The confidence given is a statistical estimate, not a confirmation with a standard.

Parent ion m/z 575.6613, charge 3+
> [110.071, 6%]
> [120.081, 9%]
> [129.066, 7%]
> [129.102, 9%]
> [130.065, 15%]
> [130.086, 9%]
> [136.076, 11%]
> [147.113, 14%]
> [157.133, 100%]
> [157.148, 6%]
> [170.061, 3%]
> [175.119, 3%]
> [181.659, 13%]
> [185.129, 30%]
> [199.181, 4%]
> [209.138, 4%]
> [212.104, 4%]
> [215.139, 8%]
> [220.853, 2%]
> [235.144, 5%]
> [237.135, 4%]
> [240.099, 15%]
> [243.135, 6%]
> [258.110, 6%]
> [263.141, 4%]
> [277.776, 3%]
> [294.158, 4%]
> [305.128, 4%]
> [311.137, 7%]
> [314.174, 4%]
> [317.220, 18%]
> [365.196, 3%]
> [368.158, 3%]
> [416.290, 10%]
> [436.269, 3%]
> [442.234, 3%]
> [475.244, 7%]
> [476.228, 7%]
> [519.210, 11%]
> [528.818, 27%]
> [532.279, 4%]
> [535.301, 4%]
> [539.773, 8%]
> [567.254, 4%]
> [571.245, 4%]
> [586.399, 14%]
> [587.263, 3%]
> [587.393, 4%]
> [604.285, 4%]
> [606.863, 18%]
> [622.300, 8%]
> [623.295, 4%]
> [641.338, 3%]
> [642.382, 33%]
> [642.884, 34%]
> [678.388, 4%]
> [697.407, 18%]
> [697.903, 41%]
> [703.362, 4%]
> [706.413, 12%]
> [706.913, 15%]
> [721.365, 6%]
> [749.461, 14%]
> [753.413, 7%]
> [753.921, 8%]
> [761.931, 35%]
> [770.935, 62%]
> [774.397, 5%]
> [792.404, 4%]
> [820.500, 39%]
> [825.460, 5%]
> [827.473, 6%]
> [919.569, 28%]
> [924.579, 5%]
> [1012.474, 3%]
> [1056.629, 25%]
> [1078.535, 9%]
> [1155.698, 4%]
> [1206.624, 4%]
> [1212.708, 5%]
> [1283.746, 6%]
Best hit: ALEQAGVHVAYGLVGLK [secure]
Modified residues: none | Chemical formula: C79H129N21O22 | Calculated mass: 1723.9621 Da | Cleavages seen: 14 of 16 | Protein match: Polyphosphate kinase (ppk, P9WHV9) | Species: Mycobacterium tuberculosis | Residues the ladder does not order: G12-L13, G15-L16
Assignments: 110.07 = imm(H), 129.07 = int. AG, 129.10 = y1-H2O, 130.09 = y1-NH3, 136.08 = imm(Y), 147.11 = y1, 157.13 = a2, 185.13 = b2, 215.14 = int. LE-CO, 237.14 = int. VH, 240.10 = int. EQ-H2O, 243.14 = int. LE, 258.11 = int. EQ, 294.16 = int. GVH, 314.17 = b3, 317.22 = y3, 365.20 = int. AGVH, 416.29 = y4, 442.23 = b4, 528.82 = y10^2+, 586.40 = y6, 606.86 = y12^2+, 642.38 = y13^2+, 642.88 = y13^2+ isotope, 697.90 = y14-NH3^2+, 706.41 = y14^2+, 706.91 = y14^2+ isotope, 749.46 = y7, 761.93 = y15-H2O^2+, 770.94 = y15^2+, 820.50 = y8, 827.47 = y16^2+, 919.57 = y9, 1056.63 = y10, 1155.70 = y11, 1212.71 = y12, 1283.75 = y13

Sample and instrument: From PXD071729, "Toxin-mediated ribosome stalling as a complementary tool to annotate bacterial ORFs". Sample source (organism): Mycobacterium tuberculosis H37Rv. The peptides come from proteins digested with trypsin. Note that the instrument was Orbitrap Eclipse.